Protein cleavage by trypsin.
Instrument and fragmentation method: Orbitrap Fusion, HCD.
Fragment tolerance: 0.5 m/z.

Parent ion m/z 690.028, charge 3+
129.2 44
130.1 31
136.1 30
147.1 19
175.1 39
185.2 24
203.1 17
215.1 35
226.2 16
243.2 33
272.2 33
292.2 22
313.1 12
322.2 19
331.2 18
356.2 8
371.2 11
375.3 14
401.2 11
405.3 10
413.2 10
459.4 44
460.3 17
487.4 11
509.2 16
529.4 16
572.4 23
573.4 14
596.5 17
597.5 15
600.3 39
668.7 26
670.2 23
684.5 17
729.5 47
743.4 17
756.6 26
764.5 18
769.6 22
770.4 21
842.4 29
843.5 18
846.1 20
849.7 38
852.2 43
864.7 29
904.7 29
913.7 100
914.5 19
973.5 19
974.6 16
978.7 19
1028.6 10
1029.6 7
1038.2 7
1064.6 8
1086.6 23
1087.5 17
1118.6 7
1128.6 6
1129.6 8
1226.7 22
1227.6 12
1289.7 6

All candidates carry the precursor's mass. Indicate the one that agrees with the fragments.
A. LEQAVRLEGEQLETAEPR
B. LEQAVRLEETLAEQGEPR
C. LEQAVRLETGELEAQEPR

C - LEQAVRLETGELEAQEPR. Per candidate, the matched b and y ions number 12 for A, 11 for B and 19 for C.

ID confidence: 0.99
Peak labels:
- y16²⁺, 913.7
- y6, 729.5
- y1, 175.1
- y5, 600.3
- y15²⁺, 849.7
- a2, 215.1
- b2, 243.2
- y2, 272.2
- y7, 842.4
- b11, 1226.7
- y7+i, 843.5
- y13²⁺, 764.5
- y4, 529.4
- b11+i, 1227.6
- y3, 401.2
- b3, 371.2
- y9, 1028.6
- y10, 1129.6
- y9+i, 1029.6